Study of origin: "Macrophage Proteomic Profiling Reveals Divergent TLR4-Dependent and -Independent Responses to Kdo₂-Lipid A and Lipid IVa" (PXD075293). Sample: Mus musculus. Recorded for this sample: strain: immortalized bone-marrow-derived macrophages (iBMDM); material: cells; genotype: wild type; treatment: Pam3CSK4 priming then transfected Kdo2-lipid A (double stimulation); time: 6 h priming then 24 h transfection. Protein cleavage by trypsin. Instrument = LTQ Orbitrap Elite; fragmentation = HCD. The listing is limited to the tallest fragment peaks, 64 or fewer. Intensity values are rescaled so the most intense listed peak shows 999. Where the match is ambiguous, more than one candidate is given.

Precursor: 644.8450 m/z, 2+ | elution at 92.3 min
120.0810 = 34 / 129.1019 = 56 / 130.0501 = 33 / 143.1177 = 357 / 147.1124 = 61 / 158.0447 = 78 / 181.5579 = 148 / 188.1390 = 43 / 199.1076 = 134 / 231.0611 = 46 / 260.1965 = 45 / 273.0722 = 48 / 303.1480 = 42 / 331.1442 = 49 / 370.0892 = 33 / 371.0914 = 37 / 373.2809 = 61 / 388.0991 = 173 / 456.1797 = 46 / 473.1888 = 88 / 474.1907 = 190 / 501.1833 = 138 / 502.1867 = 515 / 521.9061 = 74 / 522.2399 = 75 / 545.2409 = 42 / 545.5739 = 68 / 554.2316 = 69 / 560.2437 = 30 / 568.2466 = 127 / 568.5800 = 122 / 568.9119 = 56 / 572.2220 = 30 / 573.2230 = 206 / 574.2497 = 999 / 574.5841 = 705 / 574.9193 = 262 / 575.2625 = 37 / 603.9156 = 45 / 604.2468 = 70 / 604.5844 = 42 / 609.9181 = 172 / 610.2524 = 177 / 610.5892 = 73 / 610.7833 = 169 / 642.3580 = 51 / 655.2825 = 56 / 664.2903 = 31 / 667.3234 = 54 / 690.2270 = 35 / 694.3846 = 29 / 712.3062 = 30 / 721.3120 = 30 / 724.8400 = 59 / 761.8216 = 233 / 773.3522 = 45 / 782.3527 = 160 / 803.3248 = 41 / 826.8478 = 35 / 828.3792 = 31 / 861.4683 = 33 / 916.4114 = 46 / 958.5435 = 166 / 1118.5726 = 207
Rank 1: [Carbamidomethyl]-IC[Carbamidomethyl]DDELILIK, toss-up
Observed mass: 1287.675 Da
Annotated peaks:
m/z 147.11: y1+ +K
m/z 260.20: y2+ +I
m/z 373.28: y3+ +L
m/z 958.54: y8+
m/z 1118.57: y9+ +C[Carbamidomethyl]
m/z 331.14: b2+ +[Carbamidomethyl]-IC[Carbamidomethyl]
m/z 803.32: b6+
m/z 916.41: b7+ +I
m/z 129.10: y1-H2O+
m/z 143.12: a1+
m/z 303.15: a2+